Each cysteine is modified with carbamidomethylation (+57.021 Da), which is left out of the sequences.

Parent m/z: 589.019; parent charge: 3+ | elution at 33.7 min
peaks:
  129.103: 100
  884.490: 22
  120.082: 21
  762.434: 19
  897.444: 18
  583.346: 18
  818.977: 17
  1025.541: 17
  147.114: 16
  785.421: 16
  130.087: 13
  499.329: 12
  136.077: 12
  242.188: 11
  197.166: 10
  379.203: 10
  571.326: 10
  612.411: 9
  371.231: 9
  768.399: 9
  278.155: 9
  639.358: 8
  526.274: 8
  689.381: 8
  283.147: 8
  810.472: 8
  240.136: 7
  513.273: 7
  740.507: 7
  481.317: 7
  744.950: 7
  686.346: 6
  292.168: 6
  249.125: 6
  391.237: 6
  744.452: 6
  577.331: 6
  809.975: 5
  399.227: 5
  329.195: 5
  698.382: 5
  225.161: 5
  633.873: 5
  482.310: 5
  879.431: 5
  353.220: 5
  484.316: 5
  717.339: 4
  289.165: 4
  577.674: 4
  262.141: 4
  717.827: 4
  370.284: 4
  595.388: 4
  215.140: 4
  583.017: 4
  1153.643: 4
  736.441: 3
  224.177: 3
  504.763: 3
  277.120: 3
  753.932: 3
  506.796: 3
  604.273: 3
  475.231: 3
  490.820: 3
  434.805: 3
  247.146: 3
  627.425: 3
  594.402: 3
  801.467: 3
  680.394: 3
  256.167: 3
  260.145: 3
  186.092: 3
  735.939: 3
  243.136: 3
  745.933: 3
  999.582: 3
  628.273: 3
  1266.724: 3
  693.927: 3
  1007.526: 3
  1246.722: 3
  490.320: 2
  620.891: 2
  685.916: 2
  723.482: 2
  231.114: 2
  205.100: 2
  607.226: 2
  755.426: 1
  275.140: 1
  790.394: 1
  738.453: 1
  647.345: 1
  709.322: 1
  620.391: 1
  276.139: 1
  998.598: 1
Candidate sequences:
  KLKELKKEELFTMK	almost certain, 99%
Modifications: none; Formula: C81H141N19O22S; Monoisotopic mass: 1764.0219 Da; Bond coverage: 13 of 13; Taxon: Homo sapiens; Precursor neutral mass: 1764.035 Da
Peak annotations: 129.103 = y1-H2O; 120.082 = imm. F; 762.434 = y12^2+; 897.444 = y7; 583.346 = parent-NH3^3+; 818.977 = y13^2+; 1025.541 = y8; 147.114 = y1; 130.087 = y1-NH3; 499.329 = b4; 242.188 = b2; 379.203 = y3; 612.411 = b5; 371.231 = internal LKE; 768.399 = y6; 278.155 = y2; 639.358 = y5; 526.274 = y4; 689.381 = y11-H2O^2+; 810.472 = b13^2+ 13C; 513.273 = y8^2+; 740.507 = b6; 481.317 = b4-H2O; 744.950 = b12^2+ 13C; 249.125 = internal FT; 744.452 = b12^2+; 809.975 = b13^2+; 698.382 = y11^2+; 225.161 = b2-NH3; 879.431 = y7-H2O; 353.220 = internal LKE-H2O; 484.316 = internal LKEL; 370.284 = b3; 595.388 = b5-NH3; 215.140 = internal EL-CO; 583.017 = parent-H2O^3+; 1153.643 = y9; 736.441 = b12-NH3^2+ 13C; 224.177 = b2-H2O; 504.763 = y8-NH3^2+; 490.820 = b8-H2O^2+ 13C; 434.805 = b7^2+; 594.402 = b5-H2O; 260.145 = y2-H2O; 735.939 = b12-NH3^2+; 243.136 = internal EL; 1266.724 = y10; 693.927 = b11^2+; 1007.526 = y8-H2O; 490.320 = b8-H2O^2+; 723.482 = b6-NH3; 231.114 = internal FT-H2O; 620.391 = b10^2+

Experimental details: Organism of origin: Homo sapiens. The proteins underwent trypsin digestion. The spectra were recorded with HCD fragmentation.